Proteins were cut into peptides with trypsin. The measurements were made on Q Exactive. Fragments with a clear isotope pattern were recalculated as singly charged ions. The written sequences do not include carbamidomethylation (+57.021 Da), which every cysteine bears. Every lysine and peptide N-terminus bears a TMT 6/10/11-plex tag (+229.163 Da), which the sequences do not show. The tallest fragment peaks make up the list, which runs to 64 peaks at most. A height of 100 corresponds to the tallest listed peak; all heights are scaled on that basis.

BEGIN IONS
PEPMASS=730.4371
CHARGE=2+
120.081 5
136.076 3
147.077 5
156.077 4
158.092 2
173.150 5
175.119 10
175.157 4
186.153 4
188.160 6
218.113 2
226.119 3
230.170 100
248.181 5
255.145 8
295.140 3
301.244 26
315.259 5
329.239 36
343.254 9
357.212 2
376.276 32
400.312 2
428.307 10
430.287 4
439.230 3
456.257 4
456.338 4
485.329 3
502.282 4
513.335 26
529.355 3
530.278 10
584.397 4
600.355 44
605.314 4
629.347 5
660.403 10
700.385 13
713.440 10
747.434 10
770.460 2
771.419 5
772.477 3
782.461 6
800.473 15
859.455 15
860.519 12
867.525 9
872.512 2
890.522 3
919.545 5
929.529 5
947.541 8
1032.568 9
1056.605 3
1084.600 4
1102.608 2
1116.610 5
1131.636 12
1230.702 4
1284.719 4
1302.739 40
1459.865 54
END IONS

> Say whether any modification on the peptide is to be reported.
No modifications to list.

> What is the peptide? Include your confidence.
VVGDISFHK
Posterior probability: 0.99

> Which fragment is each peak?
376.276  y1+
513.335  y2+
660.403  y3+
747.434  y4+
860.519  y5+
1032.568  y7+
1131.636  y8+
329.239  b1+
428.307  b2+
485.329  b3+
600.355  b4+
713.440  b5+
800.473  b6+
947.541  b7+
1084.600  b8+
782.461  b6-H2O+
929.529  b7-H2O+
301.244  a1+
400.312  a2+
772.477  a6+
919.545  a7+
1056.605  a8+
1459.865  parent+
120.081  imm(F)
230.170  cleaved tag

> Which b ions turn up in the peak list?
b1, b2, b3, b4, b5, b6, b7 and b8.

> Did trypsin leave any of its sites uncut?
No missed cleavages.

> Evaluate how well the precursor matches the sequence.
The computed m/z is 730.4373; the error is therefore -0.3 ppm.